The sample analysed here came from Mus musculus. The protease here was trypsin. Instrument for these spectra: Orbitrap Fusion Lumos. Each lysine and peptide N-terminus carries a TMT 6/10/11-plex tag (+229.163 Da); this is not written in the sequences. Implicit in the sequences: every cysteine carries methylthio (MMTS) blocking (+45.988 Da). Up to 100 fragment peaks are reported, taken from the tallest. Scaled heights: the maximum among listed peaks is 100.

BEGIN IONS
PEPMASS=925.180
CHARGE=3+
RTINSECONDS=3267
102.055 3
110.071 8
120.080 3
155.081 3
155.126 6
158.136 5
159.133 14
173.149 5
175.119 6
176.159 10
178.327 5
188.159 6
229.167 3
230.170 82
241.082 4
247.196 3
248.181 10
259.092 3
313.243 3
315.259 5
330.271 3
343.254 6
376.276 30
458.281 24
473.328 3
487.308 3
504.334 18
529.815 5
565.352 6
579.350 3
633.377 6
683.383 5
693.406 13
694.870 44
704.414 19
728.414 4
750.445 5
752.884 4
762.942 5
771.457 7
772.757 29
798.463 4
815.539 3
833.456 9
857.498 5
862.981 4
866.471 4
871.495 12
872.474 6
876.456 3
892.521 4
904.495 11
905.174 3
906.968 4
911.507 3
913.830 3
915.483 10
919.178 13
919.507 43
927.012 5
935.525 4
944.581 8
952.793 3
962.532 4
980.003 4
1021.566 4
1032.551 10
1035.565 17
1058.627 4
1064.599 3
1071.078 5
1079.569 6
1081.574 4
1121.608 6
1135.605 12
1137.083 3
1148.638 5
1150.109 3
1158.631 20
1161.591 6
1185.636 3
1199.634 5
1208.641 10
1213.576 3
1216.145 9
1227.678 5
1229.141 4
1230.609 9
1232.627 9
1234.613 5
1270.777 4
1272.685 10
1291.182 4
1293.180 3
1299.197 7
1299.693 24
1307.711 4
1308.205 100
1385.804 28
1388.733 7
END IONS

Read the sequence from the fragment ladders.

A precursor at m/z 925.180 with charge 3+ means a neutral mass of 2772.518 Da.

y ladder (C-terminus first), start = water + proton (19.018):
y1 376.276: +357.258 = K(+229.16)
y2 504.334: +128.058 = Q
y3 633.377: +129.043 = E
y4 704.414: +71.037 = A
y5 833.456: +129.042 = E
y6 904.495: +71.039 = A
y7 1032.551: +128.056 = Q
y8 1161.591: +129.040 = E
y9 1232.627: +71.036 = A
y10 1388.733: +156.106 = R
Delta mass, final y ion to intact peptide (MH+): 1384.79 = unidentified residues

The b series goes from the N-terminus, and its starting value is a proton (1.007):
b1 343.254: +342.247 = L/I with the terminal +229.16
b2 458.281: +115.027 = D
b3 815.539: +357.258 = K(+229.16)
b4 944.581: +129.042 = E
b5 1058.627: +114.046 = N
b7 1270.777: +212.150 = a gap that fits L/I + V (order open)
b8 1385.804: +115.027 = D

Combined: LDKEN[212.150 Da]DRAEQAEAEQK. These steps give only the mass of each gap. L stands for leucine or isoleucine, which have the same mass.

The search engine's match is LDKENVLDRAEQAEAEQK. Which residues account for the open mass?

VL accounts for the 212.150 gap (calc. 212.152).
The whole peptide comes to 2772.523 Da, against 2772.518 measured.

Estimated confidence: 99%
Fragment assignments: whole tag = 230.17 | y10++ = 694.87 | p-NH3+++ = 919.51 | y1+ = 376.28 | y16+++ = 772.76 | b8+ = 1385.80 | b2+ = 458.28 | y16++ = 1158.63 | y4+ = 704.41 | y2+ = 504.33 | b14++ = 1035.57 | b8++ = 693.41 | p-H2O+++ = 919.18 | b16++ = 1135.61 | b11++ = 871.50 | y6+ = 904.50 | y14++ = 915.48 | y7+ = 1032.55 | y17++ = 1216.15 | y9+ = 1232.63 | y5+ = 833.46 | b4+ = 944.58 | b9++ = 771.46 | y10+ = 1388.73 | y3+ = 633.38 | b1+ = 343.25 | y8+ = 1161.59 | b12-NH3++ = 927.01 | b5++ = 529.82 | a1+ = 315.26 | b15++ = 1071.08 | b17++ = 1199.63 | b9-NH3++ = 762.94 | y15++ = 980.00 | b11-NH3++ = 862.98 | b5+ = 1058.63 | b12++ = 935.53 | y14-NH3++ = 906.97 | b10-NH3++ = 798.46 | b13-NH3++ = 962.53 | b7+ = 1270.78 | b6++ = 579.35 | y16-NH3++ = 1150.11 | y2-NH3+ = 487.31 | b3+ = 815.54 | E immonium = 102.06